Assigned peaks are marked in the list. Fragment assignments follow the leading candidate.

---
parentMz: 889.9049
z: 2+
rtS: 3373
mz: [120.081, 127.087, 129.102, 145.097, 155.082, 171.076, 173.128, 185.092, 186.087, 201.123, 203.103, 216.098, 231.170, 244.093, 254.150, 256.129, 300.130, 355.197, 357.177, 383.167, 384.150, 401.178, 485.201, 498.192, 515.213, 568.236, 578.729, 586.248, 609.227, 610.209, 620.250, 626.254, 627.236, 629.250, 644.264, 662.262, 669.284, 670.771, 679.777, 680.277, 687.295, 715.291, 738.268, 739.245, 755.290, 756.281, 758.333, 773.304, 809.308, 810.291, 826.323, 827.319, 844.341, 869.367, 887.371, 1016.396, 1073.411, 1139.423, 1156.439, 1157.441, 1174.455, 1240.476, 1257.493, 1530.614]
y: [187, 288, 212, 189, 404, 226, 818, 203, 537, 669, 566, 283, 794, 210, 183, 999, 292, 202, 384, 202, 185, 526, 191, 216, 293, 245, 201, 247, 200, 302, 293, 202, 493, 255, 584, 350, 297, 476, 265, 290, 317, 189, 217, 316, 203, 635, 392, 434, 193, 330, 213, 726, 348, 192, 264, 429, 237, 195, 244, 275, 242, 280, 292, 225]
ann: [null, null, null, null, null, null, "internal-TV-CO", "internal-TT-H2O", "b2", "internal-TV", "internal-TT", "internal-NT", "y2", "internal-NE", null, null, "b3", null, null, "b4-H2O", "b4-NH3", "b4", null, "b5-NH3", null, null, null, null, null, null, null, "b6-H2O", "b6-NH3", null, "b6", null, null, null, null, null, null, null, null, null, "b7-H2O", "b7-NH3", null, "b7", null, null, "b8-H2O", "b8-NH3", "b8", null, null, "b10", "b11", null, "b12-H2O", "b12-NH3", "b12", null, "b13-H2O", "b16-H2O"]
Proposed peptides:
* ANNTNEEAGDGTTTATVL (confidence 0.99)
Modified residues: none | Molecular formula: C70H115N21O33 | Cleavages seen: 10 of 17 | Protein's organism: Homo sapiens | Neutral mass: 1777.795 Da | Order not fixed by the main ion series: A1-N2, N5-E6, G9-D10, T13-T16, V17-L18

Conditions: The sample was prepared from Homo sapiens. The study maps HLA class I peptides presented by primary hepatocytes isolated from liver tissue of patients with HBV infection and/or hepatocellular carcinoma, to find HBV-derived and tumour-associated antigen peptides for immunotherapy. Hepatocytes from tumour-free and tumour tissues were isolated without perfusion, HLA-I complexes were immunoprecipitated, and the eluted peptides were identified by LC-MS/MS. Enzyme field: none; sample not digested. Instrument and fragmentation method: Orbitrap Fusion Lumos, HCD.